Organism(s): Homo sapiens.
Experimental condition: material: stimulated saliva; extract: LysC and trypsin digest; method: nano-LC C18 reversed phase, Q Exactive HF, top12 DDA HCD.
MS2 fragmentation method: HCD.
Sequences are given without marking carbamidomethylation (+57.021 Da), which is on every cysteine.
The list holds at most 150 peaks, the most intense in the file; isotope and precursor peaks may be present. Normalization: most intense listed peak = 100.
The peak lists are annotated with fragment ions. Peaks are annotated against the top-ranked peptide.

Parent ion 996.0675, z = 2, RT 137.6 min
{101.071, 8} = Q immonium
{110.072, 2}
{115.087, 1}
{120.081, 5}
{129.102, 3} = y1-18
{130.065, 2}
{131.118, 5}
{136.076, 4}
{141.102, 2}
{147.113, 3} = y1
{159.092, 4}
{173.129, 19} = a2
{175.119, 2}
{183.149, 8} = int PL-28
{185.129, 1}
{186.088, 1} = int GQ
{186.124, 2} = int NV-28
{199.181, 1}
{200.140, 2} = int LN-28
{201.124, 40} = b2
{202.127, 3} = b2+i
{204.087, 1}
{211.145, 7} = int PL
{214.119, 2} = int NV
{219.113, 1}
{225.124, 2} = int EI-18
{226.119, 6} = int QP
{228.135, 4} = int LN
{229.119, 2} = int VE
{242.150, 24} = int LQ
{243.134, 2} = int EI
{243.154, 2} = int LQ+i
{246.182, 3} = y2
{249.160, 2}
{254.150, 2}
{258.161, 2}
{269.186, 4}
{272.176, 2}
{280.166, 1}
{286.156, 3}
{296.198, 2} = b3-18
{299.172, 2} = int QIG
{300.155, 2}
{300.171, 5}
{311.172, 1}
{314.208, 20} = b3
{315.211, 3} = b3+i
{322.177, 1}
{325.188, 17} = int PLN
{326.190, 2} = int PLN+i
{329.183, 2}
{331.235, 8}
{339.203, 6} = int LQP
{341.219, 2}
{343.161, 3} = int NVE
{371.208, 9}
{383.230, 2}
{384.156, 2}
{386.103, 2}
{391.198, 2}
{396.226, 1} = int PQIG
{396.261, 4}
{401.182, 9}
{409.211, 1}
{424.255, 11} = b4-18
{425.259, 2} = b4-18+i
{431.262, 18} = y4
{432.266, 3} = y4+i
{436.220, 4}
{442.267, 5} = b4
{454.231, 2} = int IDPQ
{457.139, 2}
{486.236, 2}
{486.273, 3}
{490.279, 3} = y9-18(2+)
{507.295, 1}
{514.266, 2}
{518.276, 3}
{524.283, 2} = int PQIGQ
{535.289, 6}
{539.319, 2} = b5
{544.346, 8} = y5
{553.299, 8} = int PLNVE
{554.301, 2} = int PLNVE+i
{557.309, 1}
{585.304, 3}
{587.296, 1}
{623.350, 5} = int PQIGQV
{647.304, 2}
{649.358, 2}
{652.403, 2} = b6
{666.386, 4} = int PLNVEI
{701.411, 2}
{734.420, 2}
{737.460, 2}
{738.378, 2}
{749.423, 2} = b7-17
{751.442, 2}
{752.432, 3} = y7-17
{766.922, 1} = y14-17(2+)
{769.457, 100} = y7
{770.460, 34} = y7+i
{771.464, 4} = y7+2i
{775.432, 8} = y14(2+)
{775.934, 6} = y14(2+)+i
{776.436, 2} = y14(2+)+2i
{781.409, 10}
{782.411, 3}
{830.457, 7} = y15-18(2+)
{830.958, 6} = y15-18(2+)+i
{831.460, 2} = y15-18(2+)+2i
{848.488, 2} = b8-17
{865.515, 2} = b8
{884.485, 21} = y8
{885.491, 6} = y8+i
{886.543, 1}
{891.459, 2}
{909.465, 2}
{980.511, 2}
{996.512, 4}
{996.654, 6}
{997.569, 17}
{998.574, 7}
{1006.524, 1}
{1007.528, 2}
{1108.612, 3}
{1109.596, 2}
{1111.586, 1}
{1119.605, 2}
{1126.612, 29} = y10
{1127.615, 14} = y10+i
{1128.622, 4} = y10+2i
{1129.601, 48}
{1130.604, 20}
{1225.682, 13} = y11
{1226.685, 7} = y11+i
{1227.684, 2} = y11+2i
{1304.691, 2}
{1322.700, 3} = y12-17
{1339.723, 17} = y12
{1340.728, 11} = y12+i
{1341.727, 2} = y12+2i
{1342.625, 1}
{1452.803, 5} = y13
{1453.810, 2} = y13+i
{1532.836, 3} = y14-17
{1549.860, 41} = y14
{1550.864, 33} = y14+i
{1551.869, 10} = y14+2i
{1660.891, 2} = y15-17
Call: SLLQPLNVEIDPQIGQVK, almost certain, 99%
Modifications: none
Calculated monoisotopic mass: 1990.1099 Da
Precursor error: +5.3 ppm
Intensity explained: 71%